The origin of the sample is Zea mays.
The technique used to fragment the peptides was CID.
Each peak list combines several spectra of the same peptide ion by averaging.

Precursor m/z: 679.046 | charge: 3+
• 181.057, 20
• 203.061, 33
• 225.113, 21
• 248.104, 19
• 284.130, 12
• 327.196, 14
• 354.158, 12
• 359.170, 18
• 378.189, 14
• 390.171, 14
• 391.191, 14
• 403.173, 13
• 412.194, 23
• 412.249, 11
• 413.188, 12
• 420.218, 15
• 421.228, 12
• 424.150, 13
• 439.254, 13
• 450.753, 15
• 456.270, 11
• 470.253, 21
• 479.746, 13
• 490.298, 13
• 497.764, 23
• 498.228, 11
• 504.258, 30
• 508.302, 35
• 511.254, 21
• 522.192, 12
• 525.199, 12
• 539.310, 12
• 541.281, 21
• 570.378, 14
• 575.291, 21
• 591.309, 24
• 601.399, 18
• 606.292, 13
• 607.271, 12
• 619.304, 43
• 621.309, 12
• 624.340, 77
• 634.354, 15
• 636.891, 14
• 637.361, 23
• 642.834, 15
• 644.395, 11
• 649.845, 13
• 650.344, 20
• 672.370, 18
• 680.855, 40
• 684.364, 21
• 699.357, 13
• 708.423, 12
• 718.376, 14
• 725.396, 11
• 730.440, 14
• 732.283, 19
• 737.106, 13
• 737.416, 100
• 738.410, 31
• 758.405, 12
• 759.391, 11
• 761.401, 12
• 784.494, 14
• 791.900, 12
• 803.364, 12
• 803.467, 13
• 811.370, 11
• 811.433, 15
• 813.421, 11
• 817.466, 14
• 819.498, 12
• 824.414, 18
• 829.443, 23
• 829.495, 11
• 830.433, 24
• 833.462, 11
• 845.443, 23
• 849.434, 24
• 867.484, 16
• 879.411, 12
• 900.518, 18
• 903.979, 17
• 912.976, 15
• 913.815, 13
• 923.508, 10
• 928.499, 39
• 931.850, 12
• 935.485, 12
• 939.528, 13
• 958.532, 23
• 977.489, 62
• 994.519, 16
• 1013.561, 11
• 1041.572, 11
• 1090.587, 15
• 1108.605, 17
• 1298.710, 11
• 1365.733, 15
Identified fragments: 737.42 (y6), 624.34 (y5), 977.49 (y8-NH3), 619.30 (internal-PSIYSA), 928.50 (b9), 508.30 (b5), 738.41 (y6 13C), 830.43 (b8 13C), 849.43 (y7-NH3), 829.44 (b8), 497.76 (y8++), 412.19 (y3), 511.25 (y4), 470.25 (internal-VLQE), 900.52 (a9), 903.98 (y16-H2O++), 994.52 (y8), 912.98 (y16++), 1090.59 (y9-NH3), 811.43 (b8-H2O), 490.30 (b5-H2O), 284.13 (y2), 758.41 (b7), 1041.57 (b10), 1298.71 (b12), 412.25 (internal-AVLQ)
Candidates:
- PIPSIYSAVLQELLVQQH: high, 99%
PTMs: none
Elemental formula: C94H151N23O27
Calculated monoisotopic mass: 2034.1150 Da
Bonds covered: 11 of 17